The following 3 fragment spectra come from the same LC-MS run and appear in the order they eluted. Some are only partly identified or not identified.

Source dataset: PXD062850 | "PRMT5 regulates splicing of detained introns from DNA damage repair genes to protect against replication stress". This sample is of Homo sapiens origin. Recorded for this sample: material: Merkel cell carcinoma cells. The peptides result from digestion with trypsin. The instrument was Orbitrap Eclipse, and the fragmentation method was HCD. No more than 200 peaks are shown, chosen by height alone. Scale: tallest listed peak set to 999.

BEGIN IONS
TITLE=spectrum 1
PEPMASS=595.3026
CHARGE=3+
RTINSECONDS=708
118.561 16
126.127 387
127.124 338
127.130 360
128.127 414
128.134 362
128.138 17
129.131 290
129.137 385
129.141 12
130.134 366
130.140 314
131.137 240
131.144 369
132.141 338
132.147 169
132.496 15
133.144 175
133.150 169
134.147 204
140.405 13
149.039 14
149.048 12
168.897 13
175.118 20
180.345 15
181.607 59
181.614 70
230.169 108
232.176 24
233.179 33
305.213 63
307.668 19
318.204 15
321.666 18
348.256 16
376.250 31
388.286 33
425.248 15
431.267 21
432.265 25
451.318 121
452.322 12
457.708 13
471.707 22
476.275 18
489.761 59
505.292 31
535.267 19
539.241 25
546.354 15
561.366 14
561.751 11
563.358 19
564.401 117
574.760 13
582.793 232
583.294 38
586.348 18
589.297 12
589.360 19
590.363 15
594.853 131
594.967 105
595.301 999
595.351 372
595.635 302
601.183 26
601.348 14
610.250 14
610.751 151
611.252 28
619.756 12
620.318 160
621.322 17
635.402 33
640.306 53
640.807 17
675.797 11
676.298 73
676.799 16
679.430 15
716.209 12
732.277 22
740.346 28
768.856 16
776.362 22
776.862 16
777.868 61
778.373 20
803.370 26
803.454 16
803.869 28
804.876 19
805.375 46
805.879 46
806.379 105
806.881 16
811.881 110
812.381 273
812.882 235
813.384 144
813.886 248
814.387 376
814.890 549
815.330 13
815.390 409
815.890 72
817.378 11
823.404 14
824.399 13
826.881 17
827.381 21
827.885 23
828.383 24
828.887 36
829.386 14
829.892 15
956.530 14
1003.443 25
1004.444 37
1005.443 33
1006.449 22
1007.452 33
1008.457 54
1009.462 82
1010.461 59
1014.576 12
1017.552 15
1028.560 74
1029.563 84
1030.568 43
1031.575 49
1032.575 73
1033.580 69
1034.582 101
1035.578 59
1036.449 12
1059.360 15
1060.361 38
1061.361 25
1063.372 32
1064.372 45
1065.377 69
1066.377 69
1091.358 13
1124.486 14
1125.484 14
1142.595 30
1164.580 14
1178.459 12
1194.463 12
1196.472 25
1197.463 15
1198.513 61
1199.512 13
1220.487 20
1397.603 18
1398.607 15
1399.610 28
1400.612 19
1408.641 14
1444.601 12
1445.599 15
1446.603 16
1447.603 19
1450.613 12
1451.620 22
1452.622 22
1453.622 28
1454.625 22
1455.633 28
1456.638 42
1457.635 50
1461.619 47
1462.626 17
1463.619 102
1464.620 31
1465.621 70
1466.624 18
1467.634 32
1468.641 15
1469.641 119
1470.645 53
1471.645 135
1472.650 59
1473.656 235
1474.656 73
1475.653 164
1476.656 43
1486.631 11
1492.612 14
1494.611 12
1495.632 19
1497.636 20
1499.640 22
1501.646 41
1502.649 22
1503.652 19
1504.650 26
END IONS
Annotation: none made
Top hit: unassigned
Neutral mass: 1782.886 Da

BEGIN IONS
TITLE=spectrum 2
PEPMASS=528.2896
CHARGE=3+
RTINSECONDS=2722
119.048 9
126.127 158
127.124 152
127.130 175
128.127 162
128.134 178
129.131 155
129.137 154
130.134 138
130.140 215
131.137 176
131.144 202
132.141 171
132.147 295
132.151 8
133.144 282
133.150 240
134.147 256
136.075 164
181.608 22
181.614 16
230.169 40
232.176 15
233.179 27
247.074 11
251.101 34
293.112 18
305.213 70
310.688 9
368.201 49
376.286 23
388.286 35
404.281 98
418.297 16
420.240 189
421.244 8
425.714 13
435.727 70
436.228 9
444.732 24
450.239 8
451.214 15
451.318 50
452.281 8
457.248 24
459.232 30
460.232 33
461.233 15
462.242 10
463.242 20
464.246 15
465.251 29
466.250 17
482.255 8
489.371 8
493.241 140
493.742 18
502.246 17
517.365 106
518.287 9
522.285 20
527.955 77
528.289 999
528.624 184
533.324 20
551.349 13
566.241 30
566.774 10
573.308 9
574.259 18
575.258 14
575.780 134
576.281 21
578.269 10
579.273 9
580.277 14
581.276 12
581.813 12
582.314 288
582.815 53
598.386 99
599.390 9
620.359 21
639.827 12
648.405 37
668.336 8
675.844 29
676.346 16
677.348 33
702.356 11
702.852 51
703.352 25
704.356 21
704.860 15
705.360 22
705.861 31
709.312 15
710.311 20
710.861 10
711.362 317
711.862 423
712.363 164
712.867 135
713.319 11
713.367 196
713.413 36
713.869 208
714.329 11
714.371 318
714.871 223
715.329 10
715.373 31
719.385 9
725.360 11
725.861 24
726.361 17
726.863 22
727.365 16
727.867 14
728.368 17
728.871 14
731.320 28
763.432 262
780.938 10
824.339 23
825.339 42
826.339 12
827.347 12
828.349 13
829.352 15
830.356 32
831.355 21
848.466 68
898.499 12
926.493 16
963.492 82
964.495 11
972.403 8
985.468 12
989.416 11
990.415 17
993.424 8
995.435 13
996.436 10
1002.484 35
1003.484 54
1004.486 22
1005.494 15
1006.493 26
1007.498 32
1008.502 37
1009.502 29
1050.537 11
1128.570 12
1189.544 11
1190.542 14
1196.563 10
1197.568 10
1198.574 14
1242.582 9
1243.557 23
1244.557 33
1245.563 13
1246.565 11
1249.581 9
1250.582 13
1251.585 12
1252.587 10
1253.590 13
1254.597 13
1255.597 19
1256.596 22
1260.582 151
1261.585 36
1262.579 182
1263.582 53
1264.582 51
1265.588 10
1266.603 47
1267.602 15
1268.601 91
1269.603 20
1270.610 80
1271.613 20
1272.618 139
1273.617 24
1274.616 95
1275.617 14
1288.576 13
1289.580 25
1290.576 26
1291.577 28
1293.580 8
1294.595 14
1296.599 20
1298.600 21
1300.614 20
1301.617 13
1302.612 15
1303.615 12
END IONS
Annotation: 451.318 y1 +K[+304.2071], 598.386 y2 +F, 368.201 y3 2+ +D[+21.9819], 425.714 y4 2+ +D, 482.255 y5 2+ +L, 1050.537 y6 +S, 582.314 y7 2+ +L, 420.240 b1 +[+304.2071]-D, 533.324 b2 +L, 620.359 b3 +S, 848.466 b5 +LD, 985.468 b6 +D[+21.9819], 573.308 y7-H2O 2+, 522.285 p-H2O 3+, 528.289 p 3+, 305.213 whole tag, 126.127 tag reporter, 127.124 tag reporter, 127.130 tag reporter, 128.127 tag reporter, 128.134 tag reporter, 129.131 tag reporter, 129.137 tag reporter, 130.134 tag reporter, 130.140 tag reporter, 131.137 tag reporter, 131.144 tag reporter, 132.141 tag reporter, 132.147 tag reporter, 132.151 tag reporter, 133.144 tag reporter, 133.150 tag reporter, 134.147 tag reporter, 421.244 b1 M+1, 528.624 p 3+ M+1, 582.815 y7 2+ M+1, 599.390 y2 M+1
Top hit: [+304.2071]-DLSLDDFK[+304.2071] plus a sodium ion in place of a proton (+21.982 Da), site not determined
Posterior probability: 90%
Alternative assignments: none found
Species: Homo sapiens; Neutral mass: 1581.847 Da

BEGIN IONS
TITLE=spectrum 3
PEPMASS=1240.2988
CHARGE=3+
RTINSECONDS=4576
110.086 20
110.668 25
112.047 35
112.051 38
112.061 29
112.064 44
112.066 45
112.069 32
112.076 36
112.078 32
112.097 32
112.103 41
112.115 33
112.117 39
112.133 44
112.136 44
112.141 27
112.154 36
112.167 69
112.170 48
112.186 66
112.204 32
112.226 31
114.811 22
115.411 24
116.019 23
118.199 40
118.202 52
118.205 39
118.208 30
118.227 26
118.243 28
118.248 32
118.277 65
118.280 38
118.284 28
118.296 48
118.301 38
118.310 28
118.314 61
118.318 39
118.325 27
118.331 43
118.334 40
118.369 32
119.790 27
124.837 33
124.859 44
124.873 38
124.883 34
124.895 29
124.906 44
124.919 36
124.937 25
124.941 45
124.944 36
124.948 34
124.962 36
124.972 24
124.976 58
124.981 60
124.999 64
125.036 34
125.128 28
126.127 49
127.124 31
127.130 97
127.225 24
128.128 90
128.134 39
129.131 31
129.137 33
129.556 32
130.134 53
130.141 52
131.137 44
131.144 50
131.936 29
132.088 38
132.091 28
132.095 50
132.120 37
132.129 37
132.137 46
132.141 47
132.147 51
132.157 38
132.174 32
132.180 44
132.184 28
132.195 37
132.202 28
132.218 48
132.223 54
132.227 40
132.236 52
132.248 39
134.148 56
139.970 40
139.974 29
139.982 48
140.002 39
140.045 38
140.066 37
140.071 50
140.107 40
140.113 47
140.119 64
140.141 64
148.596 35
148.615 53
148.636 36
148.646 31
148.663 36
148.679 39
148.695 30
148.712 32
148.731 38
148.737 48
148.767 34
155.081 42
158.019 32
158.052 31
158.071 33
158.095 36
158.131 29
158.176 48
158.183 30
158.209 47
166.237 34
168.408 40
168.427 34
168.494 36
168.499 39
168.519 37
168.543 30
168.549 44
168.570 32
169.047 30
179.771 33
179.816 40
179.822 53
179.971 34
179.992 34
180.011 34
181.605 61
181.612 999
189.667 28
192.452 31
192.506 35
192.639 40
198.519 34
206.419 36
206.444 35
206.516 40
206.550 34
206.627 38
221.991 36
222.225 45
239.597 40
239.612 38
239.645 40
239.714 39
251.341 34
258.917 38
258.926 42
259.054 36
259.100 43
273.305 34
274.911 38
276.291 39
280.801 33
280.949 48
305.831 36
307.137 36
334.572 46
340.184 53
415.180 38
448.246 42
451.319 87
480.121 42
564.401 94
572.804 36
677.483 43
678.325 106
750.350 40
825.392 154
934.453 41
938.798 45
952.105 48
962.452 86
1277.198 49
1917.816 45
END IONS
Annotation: 451.319 y1 +K[+304.2071], 564.401 y2 +L, 677.483 y3 +I, 678.325 b3 +[+304.2071]-EED, 825.392 b4 +F, 962.452 b5 +H, 750.350 b10-H2O 2+, 934.453 a5, 126.127 tag reporter, 127.124 tag reporter, 127.130 tag reporter, 128.128 tag reporter, 128.134 tag reporter, 129.131 tag reporter, 129.137 tag reporter, 130.134 tag reporter, 130.141 tag reporter, 131.137 tag reporter, 131.144 tag reporter, 132.137 tag reporter, 132.141 tag reporter, 132.147 tag reporter, 134.148 tag reporter
Top hit: [+304.2071]-EEDFHPELESLDGDLDPGLPSTEDVILK[+304.2071] selected as M+1
Posterior probability: 60%
Alternative assignments: none found
Neutral mass: 3717.875 Da (M+1 peak)